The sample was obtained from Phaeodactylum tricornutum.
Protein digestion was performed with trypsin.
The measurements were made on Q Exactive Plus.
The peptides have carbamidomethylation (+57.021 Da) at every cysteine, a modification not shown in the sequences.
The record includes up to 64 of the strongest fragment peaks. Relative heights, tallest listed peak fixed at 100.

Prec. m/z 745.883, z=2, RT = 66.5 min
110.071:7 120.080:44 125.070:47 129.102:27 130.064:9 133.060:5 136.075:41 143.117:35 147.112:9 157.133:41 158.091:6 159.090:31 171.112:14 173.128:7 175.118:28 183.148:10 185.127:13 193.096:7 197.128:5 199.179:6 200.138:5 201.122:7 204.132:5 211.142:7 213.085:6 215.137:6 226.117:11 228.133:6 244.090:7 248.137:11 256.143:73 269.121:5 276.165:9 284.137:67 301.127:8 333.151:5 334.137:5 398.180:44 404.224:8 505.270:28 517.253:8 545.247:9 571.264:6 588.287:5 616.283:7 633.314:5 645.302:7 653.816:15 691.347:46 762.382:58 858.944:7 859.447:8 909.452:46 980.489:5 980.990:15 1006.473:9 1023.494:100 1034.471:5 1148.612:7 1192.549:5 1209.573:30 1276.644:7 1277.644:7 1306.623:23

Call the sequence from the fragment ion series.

The precursor is at m/z 745.883, its charge is 2+, and its neutral mass is 1489.751 Da.

y series, C-terminal residue first, counted from water plus a proton (19.018):
y1 175.118: +156.100 = R
y2 276.165: +101.047 = T
y3 404.224: +128.059 = Q
y4 505.270: +101.046 = T
y5 691.347: +186.077 = W
y6 762.382: +71.035 = A
y7 909.452: +147.070 = F
y8 1023.494: +114.042 = N
y9 1209.573: +186.079 = W
y10 1306.623: +97.050 = P
Interval from the last y ion to the full peptide (MH+): 184.14 = a gap that could be A + L/I

These singly charged ions give only part of the sequence: [gap 184.14]PWNFAWTQTR.

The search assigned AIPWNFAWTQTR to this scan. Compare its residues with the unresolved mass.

AI accounts for the 184.14 gap (calc. 184.121).
Total: 1489.747 Da calculated, 1489.751 Da from the precursor.

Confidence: 99%
Annotation: 1023.49: y_8, 256.14: PW-CO internal, 284.14: PW internal, 762.38: y_6, 691.35: y_5, 909.45: y_7, 398.18: PWN internal, 120.08: immonium F, 157.13: a_2, 159.09: immonium W, 1209.57: y_9, 175.12: y_1, 505.27: y_4, 1306.62: y_10, 653.82: y_10²⁺, 185.13: b_2, 183.15: IP-CO internal, 276.17: y_2, 1006.47: y_8-NH3, 545.25: PWNF internal, 301.13: WN internal, 404.22: y_3, 211.14: IP internal, 645.30: y_10-NH3²⁺, 616.28: PWNFA internal, 158.09: y_1-NH3, 1192.55: y_9-NH3, 333.15: NFA internal